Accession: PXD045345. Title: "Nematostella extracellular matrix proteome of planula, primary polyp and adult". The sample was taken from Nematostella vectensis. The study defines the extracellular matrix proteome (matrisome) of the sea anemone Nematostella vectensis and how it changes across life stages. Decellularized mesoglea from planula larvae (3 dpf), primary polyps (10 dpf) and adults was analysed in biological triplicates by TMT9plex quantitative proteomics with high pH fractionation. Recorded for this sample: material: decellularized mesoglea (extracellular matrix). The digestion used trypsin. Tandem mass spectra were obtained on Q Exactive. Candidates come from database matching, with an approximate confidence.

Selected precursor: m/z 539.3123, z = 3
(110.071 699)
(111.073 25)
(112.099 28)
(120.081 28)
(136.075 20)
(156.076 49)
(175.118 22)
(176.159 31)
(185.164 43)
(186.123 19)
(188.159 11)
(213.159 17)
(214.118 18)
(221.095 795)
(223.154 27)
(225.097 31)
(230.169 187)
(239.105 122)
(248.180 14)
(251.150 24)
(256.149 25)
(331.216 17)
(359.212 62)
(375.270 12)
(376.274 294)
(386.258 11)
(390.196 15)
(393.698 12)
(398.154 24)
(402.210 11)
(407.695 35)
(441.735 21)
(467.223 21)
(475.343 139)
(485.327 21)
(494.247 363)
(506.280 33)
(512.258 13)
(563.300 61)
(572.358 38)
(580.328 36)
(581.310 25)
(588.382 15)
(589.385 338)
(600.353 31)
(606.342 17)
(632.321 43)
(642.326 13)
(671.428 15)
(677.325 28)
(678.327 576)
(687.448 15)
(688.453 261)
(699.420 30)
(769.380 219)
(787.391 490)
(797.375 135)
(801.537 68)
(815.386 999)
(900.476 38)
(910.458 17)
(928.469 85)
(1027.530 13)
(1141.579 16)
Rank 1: (tmt)-EFGDHLVNVK(tmt)
Estimated confidence: 99%
Mods: a TMT 6/10/11-plex tag on the N-terminus and a TMT 6/10/11-plex tag on K10
Elemental formula: C68[13C]8H120N16[15N]2O20
Error: +0.9 ppm
Matched intensity: 69%
Bonds covered: 9 of 9
Protein match: Calponin-homology (CH) domain-containing protein (NEMVEDRAFT_v1g239614, A7RNL3)
Protein positions: 3146-3155
Taxon: Nematostella vectensis
Measured neutral mass: 1614.915 Da
Order not shown by the fragments: none
Fragment annotation:
815.386,b5+
110.071,immonium H
678.327,b4+
787.391,a5+
589.385,y3+
376.274,y1+
688.453,y4+
230.169,intact tag
475.343,y2+
797.375,b5-H2O+
928.469,b6+
801.537,y5+
359.212,b1+
563.300,b3+
185.164,int LV-CO
900.476,a6+
572.358,y3-NH3+
506.280,b2+
120.081,immonium F
223.154,int HL-CO
111.073,immonium H 13C
251.150,int HL
186.123,int VN-CO
214.118,int VN
331.216,a1+
213.159,int LV
910.458,b6-H2O+
1141.579,b8+
671.428,y4-NH3+
1027.530,b7+